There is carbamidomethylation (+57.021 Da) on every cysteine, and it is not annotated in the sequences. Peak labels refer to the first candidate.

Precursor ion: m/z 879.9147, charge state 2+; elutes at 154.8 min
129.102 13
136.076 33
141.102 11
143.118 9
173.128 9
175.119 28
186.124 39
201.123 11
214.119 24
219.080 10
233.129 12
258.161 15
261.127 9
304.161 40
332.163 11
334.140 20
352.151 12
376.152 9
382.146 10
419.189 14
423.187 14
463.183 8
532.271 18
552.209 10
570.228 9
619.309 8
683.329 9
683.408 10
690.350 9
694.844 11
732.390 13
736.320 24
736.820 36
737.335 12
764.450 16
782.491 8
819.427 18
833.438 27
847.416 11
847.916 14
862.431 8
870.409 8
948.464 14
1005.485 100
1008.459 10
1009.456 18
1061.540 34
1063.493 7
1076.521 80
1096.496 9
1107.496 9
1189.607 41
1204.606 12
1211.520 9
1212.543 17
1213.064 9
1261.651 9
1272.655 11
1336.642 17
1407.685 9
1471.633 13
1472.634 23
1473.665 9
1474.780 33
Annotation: 175.12 [y1], 304.16 [y2], 419.19 [y3], 532.27 [y4], 732.39 [y6], 833.44 [y7], 948.46 [y8], 1005.49 [y9], 1076.52 [y10], 1189.61 [y11], 1336.64 [y12], 1407.69 [y13], 352.15 [b3], 423.19 [b4], 570.23 [b5], 334.14 [b3-H2O], 552.21 [b5-H2O], 619.31 [b6-CH4SO], 690.35 [b7-CH4SO], 847.92 [prec-CH4SO++], 173.13 [internal SI-CO], 201.12 [internal SI], 219.08 [internal AM[+15.9949]], 261.13 [internal M[+15.9949]L], 332.16 [internal AM[+15.9949]L], 382.15 [internal YAM[+15.9949]], 136.08 [imm Y]
Rank 1: STYAM[+15.9949]LAGDTSILDER - 99%
Calculated monoisotopic mass: 1757.8142 Da | Mass error: +0.4 ppm | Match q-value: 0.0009 | Neutral mass: 1757.815 Da

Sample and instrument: Sample details: organism: Synechococcus; treatment: cyanophage infection. The protease here was trypsin. Peptides were fragmented with HCD and the spectra were recorded on Q Exactive.